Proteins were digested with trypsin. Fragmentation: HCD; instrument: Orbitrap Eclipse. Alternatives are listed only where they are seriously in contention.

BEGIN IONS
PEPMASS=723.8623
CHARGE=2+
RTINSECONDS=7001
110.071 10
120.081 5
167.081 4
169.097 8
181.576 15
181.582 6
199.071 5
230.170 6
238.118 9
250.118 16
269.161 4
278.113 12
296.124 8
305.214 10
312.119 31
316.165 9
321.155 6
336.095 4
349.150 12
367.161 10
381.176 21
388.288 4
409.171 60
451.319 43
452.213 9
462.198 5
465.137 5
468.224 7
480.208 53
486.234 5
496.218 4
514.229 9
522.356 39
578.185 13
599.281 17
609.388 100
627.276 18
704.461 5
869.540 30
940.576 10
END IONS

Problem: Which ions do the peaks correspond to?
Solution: immonium F 120.081, internal PA 169.097, cleaved tag 305.214, b3-H3PO4 312.119, internal PAF 316.165, internal S[Phospho]PA 336.095, b4-H3PO4 409.171, y1 451.319, internal ES[Phospho]PA 465.137, b5-H3PO4 480.208, y2 522.356, b5 578.185, y3 609.388, b6-H3PO4 627.276, y4-H2O 704.461, y5 869.540, y6 940.576

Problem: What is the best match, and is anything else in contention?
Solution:
#1 [Acetyl]-AES[Phospho]PAFLSAK[TMTpro] (99%)

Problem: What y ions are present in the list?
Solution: y1, y2, y3, y5 and y6.

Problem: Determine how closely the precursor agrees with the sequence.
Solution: Expected m/z 723.8637; deviation -1.9 ppm.

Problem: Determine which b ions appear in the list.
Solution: b5.